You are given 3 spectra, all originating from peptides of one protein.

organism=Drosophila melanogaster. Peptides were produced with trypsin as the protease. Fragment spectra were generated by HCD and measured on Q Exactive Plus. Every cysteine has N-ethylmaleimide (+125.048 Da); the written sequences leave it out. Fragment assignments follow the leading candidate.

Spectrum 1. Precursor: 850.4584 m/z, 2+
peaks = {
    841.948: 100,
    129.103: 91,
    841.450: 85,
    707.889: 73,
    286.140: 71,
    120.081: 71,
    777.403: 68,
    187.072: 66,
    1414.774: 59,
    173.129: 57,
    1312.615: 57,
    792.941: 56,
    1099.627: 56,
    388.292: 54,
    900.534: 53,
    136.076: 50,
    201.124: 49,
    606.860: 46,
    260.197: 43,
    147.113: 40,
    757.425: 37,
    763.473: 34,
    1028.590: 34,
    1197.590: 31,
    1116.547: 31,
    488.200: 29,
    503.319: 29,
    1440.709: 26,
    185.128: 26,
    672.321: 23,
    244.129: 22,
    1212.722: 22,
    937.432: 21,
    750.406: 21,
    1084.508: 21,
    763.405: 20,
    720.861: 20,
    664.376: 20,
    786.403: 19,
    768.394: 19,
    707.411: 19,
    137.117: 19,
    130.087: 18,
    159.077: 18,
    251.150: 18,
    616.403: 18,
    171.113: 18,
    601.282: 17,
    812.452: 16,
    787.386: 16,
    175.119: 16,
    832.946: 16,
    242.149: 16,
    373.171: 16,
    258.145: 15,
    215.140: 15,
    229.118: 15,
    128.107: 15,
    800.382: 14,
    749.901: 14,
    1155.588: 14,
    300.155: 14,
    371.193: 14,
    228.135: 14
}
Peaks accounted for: 147.113 -> y1 +K | 260.197 -> y2 +I | 388.292 -> y3 +K | 503.319 -> y4 +D | 616.403 -> y5 +L | 763.473 -> y6 +F | 900.534 -> y7 +H | 1028.590 -> y8 +Q | 1099.627 -> y9 +A | 1212.722 -> y10 +L | 606.860 -> y10 2+ | 664.376 -> y11 2+ +D | 1414.774 -> y12 +S | 707.889 -> y12 2+ | 757.425 -> y13 2+ +V | 792.941 -> y14 2+ +A | 187.072 -> b2 +DA | 286.140 -> b3 +V | 373.171 -> b4 +S | 488.200 -> b5 +D | 601.282 -> b6 +L | 672.321 -> b7 +A | 800.382 -> b8 +Q | 937.432 -> b9 +H | 1084.508 -> b10 +F | 1197.590 -> b11 +L | 1312.615 -> b12 +D | 1440.709 -> b13 +K | 720.861 -> b13 2+ | 777.403 -> b14 2+ +I | 129.103 -> y1-H2O | 130.087 -> y1-NH3 | 768.394 -> b14-H2O 2+ | 159.077 -> a2 | 258.145 -> a3 | 841.450 -> precursor-H2O 2+ | 841.948 -> precursor-NH3 2+ | 171.113 -> int AV | 185.128 -> int LA | 201.124 -> int DL-CO | 229.118 -> int DL | 244.129 -> int DK | 300.155 -> int DLA | 120.081 -> imm(F)
Leading candidate: DAVSDLAQHFLDKIK (99%)

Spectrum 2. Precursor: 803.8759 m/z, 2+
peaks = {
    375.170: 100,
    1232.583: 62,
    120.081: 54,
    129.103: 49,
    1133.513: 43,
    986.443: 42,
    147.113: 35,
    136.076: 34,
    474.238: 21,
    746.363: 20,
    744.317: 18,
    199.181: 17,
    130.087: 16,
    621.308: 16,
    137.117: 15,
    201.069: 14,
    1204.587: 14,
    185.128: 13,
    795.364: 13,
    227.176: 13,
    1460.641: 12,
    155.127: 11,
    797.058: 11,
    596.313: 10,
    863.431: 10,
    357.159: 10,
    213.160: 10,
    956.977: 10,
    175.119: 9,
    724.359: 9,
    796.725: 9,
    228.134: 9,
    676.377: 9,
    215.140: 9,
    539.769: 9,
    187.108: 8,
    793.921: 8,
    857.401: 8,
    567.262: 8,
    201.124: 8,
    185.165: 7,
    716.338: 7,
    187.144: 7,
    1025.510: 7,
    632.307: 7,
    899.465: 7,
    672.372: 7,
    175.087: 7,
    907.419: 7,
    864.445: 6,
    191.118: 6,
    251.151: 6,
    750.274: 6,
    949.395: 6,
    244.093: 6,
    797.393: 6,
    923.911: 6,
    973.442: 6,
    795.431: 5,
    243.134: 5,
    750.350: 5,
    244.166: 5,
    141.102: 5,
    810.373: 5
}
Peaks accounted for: 147.113 -> y1 +K | 375.170 -> y2 +C | 474.238 -> y3 +V | 621.308 -> y4 +F | 750.350 -> y5 +E | 863.431 -> y6 +I | 632.307 -> y9 2+ +RED | 746.363 -> y11 2+ +VE | 744.317 -> b6 | 857.401 -> b7 +I | 986.443 -> b8 +E | 1133.513 -> b9 +F | 567.262 -> b9 2+ | 1232.583 -> b10 +V | 1460.641 -> b11 +C | 129.103 -> y1-H2O | 130.087 -> y1-NH3 | 357.159 -> y2-H2O | 187.108 -> a2 | 1204.587 -> a10 | 795.364 -> precursor-NH3 2+ | 215.140 -> int IE-CO | 243.134 -> int IE | 120.081 -> imm(F)
Leading candidate: DVEREDIEFVCK (99%)

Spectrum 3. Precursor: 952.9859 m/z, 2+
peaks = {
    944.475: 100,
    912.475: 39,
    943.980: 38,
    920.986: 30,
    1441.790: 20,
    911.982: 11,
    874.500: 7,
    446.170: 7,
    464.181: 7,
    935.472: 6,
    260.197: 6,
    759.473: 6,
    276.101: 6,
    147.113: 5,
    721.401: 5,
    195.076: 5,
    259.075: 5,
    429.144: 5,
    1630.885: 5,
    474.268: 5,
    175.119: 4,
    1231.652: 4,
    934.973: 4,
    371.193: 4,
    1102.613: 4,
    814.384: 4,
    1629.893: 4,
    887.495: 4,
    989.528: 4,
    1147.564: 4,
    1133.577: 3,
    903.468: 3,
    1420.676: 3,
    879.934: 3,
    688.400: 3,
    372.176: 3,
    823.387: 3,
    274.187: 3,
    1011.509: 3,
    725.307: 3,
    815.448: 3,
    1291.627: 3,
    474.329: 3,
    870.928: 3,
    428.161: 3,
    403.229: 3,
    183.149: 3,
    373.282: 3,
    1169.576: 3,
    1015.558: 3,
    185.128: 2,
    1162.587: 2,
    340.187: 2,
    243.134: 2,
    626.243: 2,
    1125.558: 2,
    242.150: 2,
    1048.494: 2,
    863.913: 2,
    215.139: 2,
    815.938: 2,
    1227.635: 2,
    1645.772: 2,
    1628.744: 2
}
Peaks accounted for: 147.113 -> y1 +K | 260.197 -> y2 +I | 373.282 -> y3 +L | 474.329 -> y4 +T | 759.473 -> y6 +RE | 874.500 -> y7 +D | 989.528 -> y8 +D | 1102.613 -> y9 +L | 1231.652 -> y10 +E | 1441.790 -> y12 +PI | 721.401 -> y12 2+ | 276.101 -> b2 +QM[+15.9949] | 464.181 -> b4 +ST | 1645.772 -> b14 | 823.387 -> b14 2+ | 879.934 -> b15 2+ +I | 259.075 -> b2-NH3 | 446.170 -> b4-H2O | 1628.744 -> b14-NH3 | 814.384 -> b14-H2O 2+ | 870.928 -> b15-H2O 2+ | 920.986 -> precursor-CH4SO 2+ | 943.980 -> precursor-H2O 2+ | 944.475 -> precursor-NH3 2+ | 215.139 -> int TL | 243.134 -> int IE | 340.187 -> int PIE
Leading candidate: QM[+15.9949]STPIELDDRETLIK (99%)

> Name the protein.
T-complex protein 1 subunit delta (CCT4, Q9VK69).

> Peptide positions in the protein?
QMSTPIELDDRETLIK (143-158), DAVSDLAQHFLDKIK (301-315), DVEREDIEFVCK (321-332).

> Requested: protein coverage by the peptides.
The sequence coverage is 43 of 533 residues, equal to 8%.